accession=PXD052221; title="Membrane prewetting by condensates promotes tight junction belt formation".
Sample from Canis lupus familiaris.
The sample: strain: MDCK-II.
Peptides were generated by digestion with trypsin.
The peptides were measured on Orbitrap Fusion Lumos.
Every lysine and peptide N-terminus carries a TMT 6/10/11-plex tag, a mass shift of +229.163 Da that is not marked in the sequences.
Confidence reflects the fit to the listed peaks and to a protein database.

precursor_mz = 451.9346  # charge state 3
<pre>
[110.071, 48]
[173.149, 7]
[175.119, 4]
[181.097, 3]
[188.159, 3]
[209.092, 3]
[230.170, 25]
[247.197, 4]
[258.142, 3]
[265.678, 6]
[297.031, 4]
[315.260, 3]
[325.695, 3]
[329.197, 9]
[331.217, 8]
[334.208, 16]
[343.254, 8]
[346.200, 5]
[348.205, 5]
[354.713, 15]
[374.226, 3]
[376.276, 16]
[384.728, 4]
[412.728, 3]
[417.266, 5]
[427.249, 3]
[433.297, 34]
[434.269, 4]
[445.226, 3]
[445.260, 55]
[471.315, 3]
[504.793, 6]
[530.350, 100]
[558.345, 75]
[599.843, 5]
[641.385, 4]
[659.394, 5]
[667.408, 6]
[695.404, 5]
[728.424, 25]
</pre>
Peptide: TNLHEPGK 99%
Modifications: only the fixed ones; Formula: C54[13C]8H102N14[15N]2O17; Calculated mass: 1352.7818 Da; Precursor error: +0.1 ppm; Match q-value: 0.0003; Residues the ladder does not order: none
Annotated peaks:
  110.071 immonium H
  230.170 cleaved tag
  265.678 y3++
  331.217 b1
  348.205 b4++
  376.276 y1
  412.728 b5++
  417.266 a2
  427.249 b2-H2O
  433.297 y2
  445.260 b2
  530.350 y3
  558.345 b3
  641.385 y4-H2O
  659.394 y4
  667.408 a4
  695.404 b4